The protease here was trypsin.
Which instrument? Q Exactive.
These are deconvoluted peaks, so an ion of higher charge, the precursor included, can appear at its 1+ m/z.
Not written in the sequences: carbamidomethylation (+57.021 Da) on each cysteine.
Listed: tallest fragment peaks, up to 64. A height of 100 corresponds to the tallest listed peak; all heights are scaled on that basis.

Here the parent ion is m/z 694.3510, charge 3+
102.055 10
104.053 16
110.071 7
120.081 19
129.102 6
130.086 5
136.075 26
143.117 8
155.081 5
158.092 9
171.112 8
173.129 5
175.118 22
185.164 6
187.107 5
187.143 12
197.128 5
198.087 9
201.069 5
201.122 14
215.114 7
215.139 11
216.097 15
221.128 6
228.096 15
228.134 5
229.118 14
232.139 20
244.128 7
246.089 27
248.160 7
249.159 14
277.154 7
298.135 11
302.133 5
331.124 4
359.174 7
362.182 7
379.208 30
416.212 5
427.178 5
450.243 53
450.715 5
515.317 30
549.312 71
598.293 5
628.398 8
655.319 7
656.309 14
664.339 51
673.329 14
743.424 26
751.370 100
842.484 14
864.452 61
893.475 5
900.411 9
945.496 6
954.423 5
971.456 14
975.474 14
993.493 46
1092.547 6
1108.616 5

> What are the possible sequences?
* MNLNTVTGSAVELSDVAFGR	99%

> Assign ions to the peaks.
| m/z | ion |
|---|---|
| 751.370 | y7 |
| 549.312 | y5 |
| 864.452 | y8 |
| 450.243 | y4 |
| 664.339 | y6 |
| 993.493 | y9 |
| 379.208 | y3 |
| 246.089 | b2 |
| 175.118 | y1 |
| 232.139 | y2 |
| 120.081 | immonium F |
| 104.053 | immonium M |
| 216.097 | internal NT |
| 201.122 | internal TV |
| 656.309 | b6-NH3 |
| 971.456 | b10-H2O |
| 975.474 | y9-H2O |
| 229.118 | internal VE |
| 673.329 | b6 |
| 102.055 | immonium E |
| 158.092 | y1-NH3 |
| 198.087 | internal NT-H2O |
| 900.411 | b9-H2O |
| 143.117 | internal AV-CO |
| 171.112 | internal AV |
| 362.182 | y3-NH3 |
| 359.174 | b3 |
| 215.114 | y2-NH3 |
| 655.319 | b6-H2O |
| 228.134 | internal NL |
| 302.133 | internal SDV |
| 416.212 | internal NTVT |
| 173.129 | internal TV-CO |

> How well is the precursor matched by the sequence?
We calculate m/z 694.3492, so the error is +2.5 ppm.